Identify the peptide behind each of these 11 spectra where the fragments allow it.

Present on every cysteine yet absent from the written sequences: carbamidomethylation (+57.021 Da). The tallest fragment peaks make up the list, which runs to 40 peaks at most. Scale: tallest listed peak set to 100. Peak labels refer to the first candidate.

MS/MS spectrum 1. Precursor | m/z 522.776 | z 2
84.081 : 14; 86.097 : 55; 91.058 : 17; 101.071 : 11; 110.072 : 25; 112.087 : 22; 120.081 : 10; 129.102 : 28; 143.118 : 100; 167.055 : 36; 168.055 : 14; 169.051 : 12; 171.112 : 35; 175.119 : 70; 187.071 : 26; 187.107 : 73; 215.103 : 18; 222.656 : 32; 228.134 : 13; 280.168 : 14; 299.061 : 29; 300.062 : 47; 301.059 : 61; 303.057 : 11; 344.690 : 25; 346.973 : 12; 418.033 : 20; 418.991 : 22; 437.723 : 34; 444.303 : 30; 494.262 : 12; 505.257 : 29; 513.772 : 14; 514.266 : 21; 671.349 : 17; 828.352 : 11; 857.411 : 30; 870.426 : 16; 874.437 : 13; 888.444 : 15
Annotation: no ion series assigned
Proposed peptide: unknown

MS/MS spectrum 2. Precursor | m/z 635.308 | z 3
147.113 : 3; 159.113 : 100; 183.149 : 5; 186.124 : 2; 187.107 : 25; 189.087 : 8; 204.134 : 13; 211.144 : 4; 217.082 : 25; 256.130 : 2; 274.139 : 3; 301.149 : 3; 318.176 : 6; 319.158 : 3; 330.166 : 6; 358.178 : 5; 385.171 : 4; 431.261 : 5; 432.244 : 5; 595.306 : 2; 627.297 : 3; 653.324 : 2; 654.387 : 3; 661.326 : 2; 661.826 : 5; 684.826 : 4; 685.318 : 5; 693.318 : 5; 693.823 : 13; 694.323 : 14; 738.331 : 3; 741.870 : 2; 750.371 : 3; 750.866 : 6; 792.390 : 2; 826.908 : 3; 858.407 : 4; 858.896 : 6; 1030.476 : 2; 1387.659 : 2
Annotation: no ion series assigned
Proposed peptide: unidentified

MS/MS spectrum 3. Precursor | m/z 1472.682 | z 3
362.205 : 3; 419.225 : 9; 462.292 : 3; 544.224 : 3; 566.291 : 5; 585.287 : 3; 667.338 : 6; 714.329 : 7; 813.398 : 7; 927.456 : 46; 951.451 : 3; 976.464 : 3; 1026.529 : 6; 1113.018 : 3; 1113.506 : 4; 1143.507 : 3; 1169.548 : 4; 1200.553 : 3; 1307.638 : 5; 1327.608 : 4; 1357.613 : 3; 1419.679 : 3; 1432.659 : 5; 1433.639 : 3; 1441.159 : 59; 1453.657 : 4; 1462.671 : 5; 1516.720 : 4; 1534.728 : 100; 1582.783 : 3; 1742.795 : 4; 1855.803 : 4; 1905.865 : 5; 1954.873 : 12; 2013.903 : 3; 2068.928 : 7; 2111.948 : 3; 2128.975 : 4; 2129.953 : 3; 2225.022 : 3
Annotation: no ion series assigned
Proposed peptide: unknown

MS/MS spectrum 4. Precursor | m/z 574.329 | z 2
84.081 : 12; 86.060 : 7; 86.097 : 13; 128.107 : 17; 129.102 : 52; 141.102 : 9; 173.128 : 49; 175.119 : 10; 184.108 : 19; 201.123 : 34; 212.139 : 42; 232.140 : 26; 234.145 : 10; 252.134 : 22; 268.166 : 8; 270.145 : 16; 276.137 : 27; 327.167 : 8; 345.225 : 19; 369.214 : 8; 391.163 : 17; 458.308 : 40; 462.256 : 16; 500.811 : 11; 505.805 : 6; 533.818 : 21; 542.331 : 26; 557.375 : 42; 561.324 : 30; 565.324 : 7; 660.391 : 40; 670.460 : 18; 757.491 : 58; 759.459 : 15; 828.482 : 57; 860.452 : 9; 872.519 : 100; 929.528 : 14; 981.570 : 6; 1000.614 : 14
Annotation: 84.08 imm K-NH3, 86.10 imm L/I, 173.13 internal SL-CO, 175.12 y_1, 201.12 internal SL, 212.14 b_2-CH4SO, 232.14 y_2, 276.14 b_2, 327.17 b_3-CH4SO, 345.23 y_3, 391.16 b_3, 458.31 y_4, 500.81 y_9^2+, 542.33 precursor-CH4SO^2+, 557.38 y_5, 565.32 precursor-H2O^2+, 670.46 y_6, 757.49 y_7, 872.52 y_8, 1000.61 y_9
Proposed peptide: M(ox)KDSLVLLGR
Conf.: 99%
Chemical formula: C49H90N14O15S
Order not shown by the fragments: none

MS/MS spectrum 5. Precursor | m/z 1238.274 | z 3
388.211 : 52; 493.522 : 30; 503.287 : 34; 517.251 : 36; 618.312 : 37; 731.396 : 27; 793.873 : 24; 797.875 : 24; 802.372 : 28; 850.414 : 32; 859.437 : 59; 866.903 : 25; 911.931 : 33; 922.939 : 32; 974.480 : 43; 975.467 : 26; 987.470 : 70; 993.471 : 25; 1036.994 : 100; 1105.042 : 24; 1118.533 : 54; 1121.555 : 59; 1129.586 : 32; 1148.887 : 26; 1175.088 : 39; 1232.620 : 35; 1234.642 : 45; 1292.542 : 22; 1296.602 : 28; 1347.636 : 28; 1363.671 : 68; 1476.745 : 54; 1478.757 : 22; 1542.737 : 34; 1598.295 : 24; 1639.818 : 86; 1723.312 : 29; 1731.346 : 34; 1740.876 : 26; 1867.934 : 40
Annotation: 388.21 b_3, 503.29 y_4, 517.25 b_4, 618.31 y_5, 731.40 y_6, 793.87 b_13-NH3^2+, 802.37 b_13^2+, 850.41 b_14-NH3^2+, 859.44 y_7, 922.94 b_15^2+, 974.48 y_8, 987.47 b_16^2+, 1036.99 b_17^2+, 1118.53 b_18^2+, 1121.56 y_9, 1175.09 b_19^2+, 1234.64 y_10, 1347.64 b_11-H2O, 1363.67 y_11, 1476.75 y_12, 1598.30 y_26^2+, 1639.82 y_13, 1731.35 y_28^2+, 1867.93 y_15
Proposed peptide: IHHELNQFCSVHTLQEVYIELFDQIDENLK isolated at M+1
Conf.: 99%
Chemical formula: C166H251N43O52S
Order not shown by the fragments: I1-H2, L5-T13, L14-Q15, E27-K30

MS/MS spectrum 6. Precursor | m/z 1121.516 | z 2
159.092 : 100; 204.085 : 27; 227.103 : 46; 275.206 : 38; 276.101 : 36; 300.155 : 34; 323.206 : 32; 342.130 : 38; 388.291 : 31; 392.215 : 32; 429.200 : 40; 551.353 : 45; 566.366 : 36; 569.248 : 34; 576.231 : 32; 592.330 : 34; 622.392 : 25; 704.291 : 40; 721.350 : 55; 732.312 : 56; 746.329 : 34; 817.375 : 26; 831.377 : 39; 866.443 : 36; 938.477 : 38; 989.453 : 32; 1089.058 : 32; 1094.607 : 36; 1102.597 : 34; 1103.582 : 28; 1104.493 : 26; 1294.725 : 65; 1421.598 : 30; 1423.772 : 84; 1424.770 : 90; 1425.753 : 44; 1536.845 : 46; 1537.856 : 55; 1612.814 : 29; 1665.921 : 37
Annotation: no ion series assigned
Proposed peptide: none found

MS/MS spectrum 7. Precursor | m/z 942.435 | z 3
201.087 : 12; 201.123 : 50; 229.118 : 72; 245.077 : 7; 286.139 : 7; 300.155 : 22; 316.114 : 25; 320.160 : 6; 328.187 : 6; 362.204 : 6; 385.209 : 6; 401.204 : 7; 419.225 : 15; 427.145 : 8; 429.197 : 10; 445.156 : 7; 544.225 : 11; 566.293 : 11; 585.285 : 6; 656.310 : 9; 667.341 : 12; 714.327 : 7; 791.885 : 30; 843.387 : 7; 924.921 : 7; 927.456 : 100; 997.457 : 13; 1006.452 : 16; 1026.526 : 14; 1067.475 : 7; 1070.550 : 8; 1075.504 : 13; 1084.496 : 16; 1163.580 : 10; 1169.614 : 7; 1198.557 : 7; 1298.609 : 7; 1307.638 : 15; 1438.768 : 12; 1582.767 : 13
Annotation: no ion series assigned
Proposed peptide: unassigned

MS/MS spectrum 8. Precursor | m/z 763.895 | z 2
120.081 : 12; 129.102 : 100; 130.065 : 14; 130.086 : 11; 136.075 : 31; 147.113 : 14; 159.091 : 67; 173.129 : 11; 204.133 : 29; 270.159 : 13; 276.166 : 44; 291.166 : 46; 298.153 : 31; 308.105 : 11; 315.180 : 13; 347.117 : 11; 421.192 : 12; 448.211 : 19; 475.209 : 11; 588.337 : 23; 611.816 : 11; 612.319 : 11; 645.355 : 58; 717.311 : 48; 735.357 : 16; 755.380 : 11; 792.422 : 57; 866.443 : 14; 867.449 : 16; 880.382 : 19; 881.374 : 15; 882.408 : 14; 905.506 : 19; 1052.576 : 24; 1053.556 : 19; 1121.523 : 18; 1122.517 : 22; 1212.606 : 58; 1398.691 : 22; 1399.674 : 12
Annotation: no ion series assigned
Proposed peptide: unidentified

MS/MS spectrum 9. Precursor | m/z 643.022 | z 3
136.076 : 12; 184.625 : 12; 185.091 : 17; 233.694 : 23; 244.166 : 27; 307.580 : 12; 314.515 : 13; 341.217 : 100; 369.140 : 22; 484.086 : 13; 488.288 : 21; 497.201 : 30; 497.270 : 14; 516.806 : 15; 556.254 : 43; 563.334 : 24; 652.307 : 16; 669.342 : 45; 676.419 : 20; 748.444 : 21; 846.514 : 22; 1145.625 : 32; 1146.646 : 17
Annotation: no ion series assigned
Proposed peptide: unknown

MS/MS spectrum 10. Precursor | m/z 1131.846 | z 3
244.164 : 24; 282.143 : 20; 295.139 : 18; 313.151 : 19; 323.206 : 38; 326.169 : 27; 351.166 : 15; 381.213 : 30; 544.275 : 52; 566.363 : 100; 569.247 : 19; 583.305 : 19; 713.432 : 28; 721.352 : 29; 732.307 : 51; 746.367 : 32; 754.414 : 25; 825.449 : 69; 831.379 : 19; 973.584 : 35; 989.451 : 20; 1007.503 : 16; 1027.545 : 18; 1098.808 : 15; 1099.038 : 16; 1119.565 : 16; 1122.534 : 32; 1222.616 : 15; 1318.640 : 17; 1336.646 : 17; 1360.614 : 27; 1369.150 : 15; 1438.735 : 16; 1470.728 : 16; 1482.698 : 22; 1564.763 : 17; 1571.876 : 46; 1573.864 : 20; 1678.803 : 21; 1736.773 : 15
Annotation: no ion series assigned
Proposed peptide: no confident match

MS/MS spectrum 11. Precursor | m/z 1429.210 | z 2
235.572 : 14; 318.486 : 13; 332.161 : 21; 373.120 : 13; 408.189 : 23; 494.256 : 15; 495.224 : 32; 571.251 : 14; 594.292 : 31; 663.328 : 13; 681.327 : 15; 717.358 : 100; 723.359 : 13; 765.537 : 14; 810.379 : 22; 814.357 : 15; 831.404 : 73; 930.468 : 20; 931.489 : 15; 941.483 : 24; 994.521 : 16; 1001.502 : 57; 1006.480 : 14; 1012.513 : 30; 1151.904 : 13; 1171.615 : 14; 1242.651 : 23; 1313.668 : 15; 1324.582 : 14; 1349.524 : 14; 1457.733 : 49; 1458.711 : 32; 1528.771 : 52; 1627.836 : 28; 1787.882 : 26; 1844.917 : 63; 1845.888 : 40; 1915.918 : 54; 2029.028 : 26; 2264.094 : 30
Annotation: 332.16 b_3, 373.12 internal PCD, 408.19 internal PFY, 495.22 b_4, 571.25 internal PCDVV, 594.29 b_5, 663.33 b_6-H2O, 681.33 b_6, 717.36 y_6, 810.38 b_7-H2O, 831.40 y_7, 930.47 y_8, 941.48 b_8, 994.52 b_9-H2O, 1001.50 y_9, 1006.48 y_21-NH3^2+, 1012.51 b_9, 1171.62 y_11, 1242.65 y_12, 1313.67 y_13, 1457.73 y_15, 1528.77 y_16, 1627.84 y_17, 1787.88 y_18, 1844.92 y_19, 1915.92 y_20, 2029.03 y_21
Proposed peptide: SPFYVSFLAGCVAGSAAAVAVNPCDVVK isolated at M+1
Conf.: 99%
Chemical formula: C128H198N32O38S2
Order not shown by the fragments: S1-F3, G14-S15, A18-V19, P23-K28

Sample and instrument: Source organism: Homo sapiens. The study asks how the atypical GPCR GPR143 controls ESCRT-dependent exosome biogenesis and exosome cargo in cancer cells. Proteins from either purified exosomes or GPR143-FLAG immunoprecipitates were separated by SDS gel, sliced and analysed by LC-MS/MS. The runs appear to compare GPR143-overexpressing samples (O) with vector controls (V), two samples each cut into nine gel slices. Spectra were acquired on Q Exactive.